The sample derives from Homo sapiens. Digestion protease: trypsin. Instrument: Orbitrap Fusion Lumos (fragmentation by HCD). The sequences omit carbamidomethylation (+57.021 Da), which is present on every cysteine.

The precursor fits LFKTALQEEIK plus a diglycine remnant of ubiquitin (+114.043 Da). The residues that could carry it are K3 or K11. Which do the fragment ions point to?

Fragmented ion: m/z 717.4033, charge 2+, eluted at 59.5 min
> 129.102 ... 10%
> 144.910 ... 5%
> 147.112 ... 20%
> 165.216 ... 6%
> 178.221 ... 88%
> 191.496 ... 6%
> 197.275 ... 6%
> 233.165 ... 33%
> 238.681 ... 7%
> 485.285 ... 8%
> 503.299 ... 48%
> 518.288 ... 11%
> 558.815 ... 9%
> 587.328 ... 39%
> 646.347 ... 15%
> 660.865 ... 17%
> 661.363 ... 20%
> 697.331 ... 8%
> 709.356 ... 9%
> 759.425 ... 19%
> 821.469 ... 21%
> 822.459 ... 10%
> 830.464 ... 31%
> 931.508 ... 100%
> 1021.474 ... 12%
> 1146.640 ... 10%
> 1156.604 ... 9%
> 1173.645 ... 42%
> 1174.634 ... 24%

Putting the modification on K3 matches y1 at 147.112, b3 at 503.299 and y7 at 830.464; putting it on K11 does not. LFK[+114.0429]TALQEEIK, with K3 as the site.

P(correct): 99%
Peak identities:
ion	m/z
y1-H2O	129.102
y1	147.112
a2	233.165
b3-H2O	485.285
b3	503.299
y4	518.288
y9^2+	587.328
y5	646.347
y10^2+	660.865
y10^2+ isotope	661.363
y6	759.425
y7	830.464
y8	931.508
b9-H2O	1156.604
y9	1173.645